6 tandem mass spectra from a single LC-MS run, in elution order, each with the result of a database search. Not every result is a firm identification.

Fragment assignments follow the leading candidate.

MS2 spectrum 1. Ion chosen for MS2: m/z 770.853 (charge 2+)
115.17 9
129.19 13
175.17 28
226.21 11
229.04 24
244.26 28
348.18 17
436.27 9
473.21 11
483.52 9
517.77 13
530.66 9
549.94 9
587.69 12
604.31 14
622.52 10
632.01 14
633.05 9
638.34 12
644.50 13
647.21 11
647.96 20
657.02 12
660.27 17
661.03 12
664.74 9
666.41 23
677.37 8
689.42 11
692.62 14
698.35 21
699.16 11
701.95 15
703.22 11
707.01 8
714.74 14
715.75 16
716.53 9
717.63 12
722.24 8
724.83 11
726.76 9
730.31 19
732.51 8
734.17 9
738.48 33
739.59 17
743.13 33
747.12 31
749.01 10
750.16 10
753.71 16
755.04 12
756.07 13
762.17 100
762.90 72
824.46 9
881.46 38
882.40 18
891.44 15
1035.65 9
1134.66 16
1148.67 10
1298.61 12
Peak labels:
b2 115.17
y1 175.17
b3 229.04
a4 348.18
b6-17 or y6-17 473.21
y8 604.31
y15^2 657.02
b7 660.27
a8 689.42
p-18^2 762.17
y10 824.46
y11 881.46
y11 M+1 882.40
Top hit: GGNFGGR(me)GGYGGGGGGSR
Estimated confidence: 35%
Observed mass: 1539.691 Da

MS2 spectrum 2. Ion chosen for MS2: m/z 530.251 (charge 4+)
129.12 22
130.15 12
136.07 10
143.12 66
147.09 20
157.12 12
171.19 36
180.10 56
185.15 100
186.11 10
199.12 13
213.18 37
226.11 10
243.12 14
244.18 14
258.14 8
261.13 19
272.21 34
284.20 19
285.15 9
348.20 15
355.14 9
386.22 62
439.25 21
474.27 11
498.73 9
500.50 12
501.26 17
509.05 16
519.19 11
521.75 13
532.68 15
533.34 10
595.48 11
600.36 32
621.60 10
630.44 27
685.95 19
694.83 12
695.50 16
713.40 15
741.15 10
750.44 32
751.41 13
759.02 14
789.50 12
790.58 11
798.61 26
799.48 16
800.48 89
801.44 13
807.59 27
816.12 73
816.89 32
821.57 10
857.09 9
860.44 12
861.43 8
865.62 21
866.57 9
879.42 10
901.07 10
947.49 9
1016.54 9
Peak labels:
a1 129.12
b2^2 143.12
y1-18 157.12
b4^2 244.18
b8^2 474.27
y9^2 521.75
b5 600.36
y12^2 694.83
b14-18^2 789.50
b14^2 798.61
y14^2 816.12
b8 947.49
Top hit: RQDSLESMKFGDSNTVM(ox)R via the M+1 peak
Estimated confidence: 90%
Formula: C85H141N27O32S2 | Calculated monoisotopic mass: 2115.9677 Da | Protein: Desmoplakin (DSP, P15924) | Observed mass: 2116.975 Da (M+1 peak)

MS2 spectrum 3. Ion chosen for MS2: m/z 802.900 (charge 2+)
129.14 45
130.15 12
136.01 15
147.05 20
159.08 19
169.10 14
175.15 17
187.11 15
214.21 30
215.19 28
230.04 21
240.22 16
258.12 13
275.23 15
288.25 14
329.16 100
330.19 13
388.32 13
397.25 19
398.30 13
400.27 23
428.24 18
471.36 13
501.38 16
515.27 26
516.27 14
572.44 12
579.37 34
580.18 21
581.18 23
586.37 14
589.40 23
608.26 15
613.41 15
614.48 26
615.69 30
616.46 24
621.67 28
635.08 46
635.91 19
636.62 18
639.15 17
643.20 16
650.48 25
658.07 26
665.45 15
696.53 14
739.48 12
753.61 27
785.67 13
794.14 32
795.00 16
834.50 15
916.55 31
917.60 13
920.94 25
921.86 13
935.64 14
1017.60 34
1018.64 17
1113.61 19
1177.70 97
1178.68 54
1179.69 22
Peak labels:
y1-18 129.14
y1 147.05
b2 214.21
y2 275.23
b3 329.16
y3 388.32
a4 400.27
b4 428.24
y4 501.38
y10^2 589.40
y5 616.46
y11^2 639.15
y12^2 696.53
y13^2 753.61
p-18^2 794.14
y8 916.55
y8 M+1 917.60
y9 1017.60
y9 M+1 1018.64
y10 1177.70
y10 M+1 1178.68
Top hit: VNDVC(cam)TN(deam)GQDLIKK
Estimated confidence: 90%
Close rivals: VNDVC(cam)TNGQ(deam)DLIKK 10%
Formula: C66H113N19O25S | Calculated monoisotopic mass: 1603.7876 Da | Protein: Spectrin alpha chain, non-erythrocytic 1 (SPTAN1, Q13813) | Observed mass: 1603.785 Da

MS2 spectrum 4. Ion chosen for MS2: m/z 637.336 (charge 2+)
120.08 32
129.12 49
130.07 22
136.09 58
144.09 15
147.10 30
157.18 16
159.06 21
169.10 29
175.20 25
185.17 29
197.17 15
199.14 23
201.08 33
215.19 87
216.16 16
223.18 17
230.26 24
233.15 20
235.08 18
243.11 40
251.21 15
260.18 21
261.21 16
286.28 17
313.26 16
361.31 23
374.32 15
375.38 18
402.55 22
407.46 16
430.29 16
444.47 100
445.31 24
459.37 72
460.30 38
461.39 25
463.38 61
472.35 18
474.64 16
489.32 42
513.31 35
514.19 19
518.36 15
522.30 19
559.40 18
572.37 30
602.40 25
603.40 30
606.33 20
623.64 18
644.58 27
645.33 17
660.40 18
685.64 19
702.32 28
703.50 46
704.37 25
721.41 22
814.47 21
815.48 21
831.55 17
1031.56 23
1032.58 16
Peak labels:
y1-18 129.12
y1 147.10
a2 215.19
b2 243.11
y2 260.18
a3 286.28
y3 374.32
y4 489.32
y5 602.40
y6 703.50
y6 M+1 704.37
y7-17 814.47
y7 831.55
y9 1031.56
y9 M+1 1032.58
Top hit: ELAEQTLN(deam)NIK
Estimated confidence: 60%
Close rivals: ELAEQTLNN(deam)IK 35%
Protein: ATP-dependent RNA helicase DDX1 (DDX1, Q92499) | Observed mass: 1272.657 Da

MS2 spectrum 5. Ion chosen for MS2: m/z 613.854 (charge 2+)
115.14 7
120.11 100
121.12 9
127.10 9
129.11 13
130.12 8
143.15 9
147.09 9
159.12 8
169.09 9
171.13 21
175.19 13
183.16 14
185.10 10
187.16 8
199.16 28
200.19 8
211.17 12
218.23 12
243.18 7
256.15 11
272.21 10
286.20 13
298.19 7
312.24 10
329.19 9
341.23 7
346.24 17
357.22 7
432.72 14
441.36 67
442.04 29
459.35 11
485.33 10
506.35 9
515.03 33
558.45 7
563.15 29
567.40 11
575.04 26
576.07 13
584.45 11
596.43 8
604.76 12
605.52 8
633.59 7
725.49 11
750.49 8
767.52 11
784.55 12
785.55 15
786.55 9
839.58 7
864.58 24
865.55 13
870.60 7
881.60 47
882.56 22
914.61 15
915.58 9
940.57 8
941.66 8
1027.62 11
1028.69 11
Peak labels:
y1-18 129.11
y1 147.09
a2 171.13
b2 199.16
y2 218.23
b3 312.24
y3 346.24
b4 or y4-18 441.36
y4 459.35
y9^2 515.03
y5 558.45
b7-18 750.49
y7 786.55
b8-17 864.58
b8-17 M+1 865.55
b8 881.60
b8 M+1 882.56
y8 915.58
y9 1028.69
Top hit: TPLEN(deam)LVLQAK
Estimated confidence: 85%
Formula: C55H95N13O18 | Calculated monoisotopic mass: 1225.6918 Da | Protein: ATP-dependent RNA helicase DHX30 (DHX30, Q7L2E3) | Observed mass: 1225.693 Da

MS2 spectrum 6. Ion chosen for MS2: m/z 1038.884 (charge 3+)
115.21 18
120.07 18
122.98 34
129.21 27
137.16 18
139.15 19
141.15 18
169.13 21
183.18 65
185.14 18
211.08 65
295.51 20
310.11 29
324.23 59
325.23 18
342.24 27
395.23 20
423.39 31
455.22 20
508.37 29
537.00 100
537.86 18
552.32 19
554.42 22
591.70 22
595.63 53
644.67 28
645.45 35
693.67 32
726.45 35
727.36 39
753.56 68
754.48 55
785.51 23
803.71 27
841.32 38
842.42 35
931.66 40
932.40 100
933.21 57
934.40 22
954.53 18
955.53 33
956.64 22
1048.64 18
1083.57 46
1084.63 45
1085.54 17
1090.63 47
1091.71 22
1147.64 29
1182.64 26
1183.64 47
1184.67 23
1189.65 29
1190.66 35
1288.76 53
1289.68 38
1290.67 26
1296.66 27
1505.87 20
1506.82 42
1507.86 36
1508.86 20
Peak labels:
imm. F 120.07
y1-18 129.21
b2^2 139.15
y11^2 645.45
b8 931.66
y8 954.53
b11 1190.66
y13 or b14 1507.86
Top hit: LYFIGHSLGTTIGFVAFSTM(ox)PELAQRIK via the M+1 peak
Estimated confidence: 25%
Close rivals: LYFIGHSLGTTIGFVAFSTM(ox)PELAQ(deam)RIK 5%
Observed mass: 3113.630 Da (M+1 peak)

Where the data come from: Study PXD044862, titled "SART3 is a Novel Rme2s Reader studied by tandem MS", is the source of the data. Source organism: Homo sapiens. Conditions of this sample: strain: HEK293T; material: cells; extract: GFP-Trap immunoprecipitation. Proteolytic enzyme: trypsin. The instrument in this experiment was Orbitrap Fusion; ions were fragmented by HCD. Fragment masses are of low resolution, good to about 0.5 m/z.